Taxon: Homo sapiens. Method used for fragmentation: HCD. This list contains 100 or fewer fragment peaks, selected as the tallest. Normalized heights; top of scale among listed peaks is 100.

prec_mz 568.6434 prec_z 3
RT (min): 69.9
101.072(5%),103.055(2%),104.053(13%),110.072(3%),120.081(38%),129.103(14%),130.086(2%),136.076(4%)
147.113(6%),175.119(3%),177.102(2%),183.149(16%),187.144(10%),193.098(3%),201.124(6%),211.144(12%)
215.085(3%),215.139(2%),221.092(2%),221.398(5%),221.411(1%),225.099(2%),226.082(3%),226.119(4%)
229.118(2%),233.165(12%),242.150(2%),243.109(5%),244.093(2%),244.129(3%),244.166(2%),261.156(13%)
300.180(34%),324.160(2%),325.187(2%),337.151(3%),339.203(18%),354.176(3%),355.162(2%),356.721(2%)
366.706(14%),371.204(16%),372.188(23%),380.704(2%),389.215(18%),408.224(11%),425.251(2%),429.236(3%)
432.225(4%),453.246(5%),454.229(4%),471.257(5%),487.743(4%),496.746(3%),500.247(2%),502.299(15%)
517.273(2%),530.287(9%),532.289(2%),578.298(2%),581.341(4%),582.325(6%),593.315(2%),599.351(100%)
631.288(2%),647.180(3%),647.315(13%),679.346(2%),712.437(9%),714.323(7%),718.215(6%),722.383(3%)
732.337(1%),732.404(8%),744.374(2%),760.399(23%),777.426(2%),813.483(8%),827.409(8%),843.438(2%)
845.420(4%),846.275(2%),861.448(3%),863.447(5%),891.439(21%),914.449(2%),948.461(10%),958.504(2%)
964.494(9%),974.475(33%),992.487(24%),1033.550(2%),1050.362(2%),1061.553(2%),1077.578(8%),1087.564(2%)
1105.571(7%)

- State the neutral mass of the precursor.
  The expression (m/z − 1.00728) × 3 evaluates to 1702.908 Da.

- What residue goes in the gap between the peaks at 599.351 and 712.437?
  Gap 113.086: leucine or isoleucine (L/I), residue mass 113.084.

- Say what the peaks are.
  y1 (147.113), y3 (389.215), y4 (502.299), y5 (599.351), y5++ (300.180), y6 (712.437), y6++ (356.721), y7 (813.483), b2 (261.156), b4 (532.289), b5 (647.315), b5++ (324.160), b6 (760.399), b6++ (380.704), b7 (891.439), b8 (992.487), b8++ (496.746), b9 (1105.571), b12++ (722.383), y1-H2O (129.103), y1-NH3 (130.086), y2-NH3 (244.129), y3-H2O (371.204), y3-NH3 (372.188), y5-NH3 (582.325), b8-H2O (974.475), b8-H2O++ (487.743), b9-H2O (1087.564), a2 (233.165), a6 (732.404), a7 (863.447), a8 (964.494), a9 (1077.578), internal LP-CO (183.149), internal TL-CO (187.144), internal LD-CO (201.124), internal LP (211.144), internal TL (215.139), internal LD (229.118), internal IQ (242.150), internal QN (243.109), internal PIQ (339.203), internal PIQN (453.246), internal LDRD (500.247), imm Q (101.072), imm M (104.053), imm F (120.081)

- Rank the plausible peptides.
  FLDRDLMTLPIQNK
Est. probability: 0.99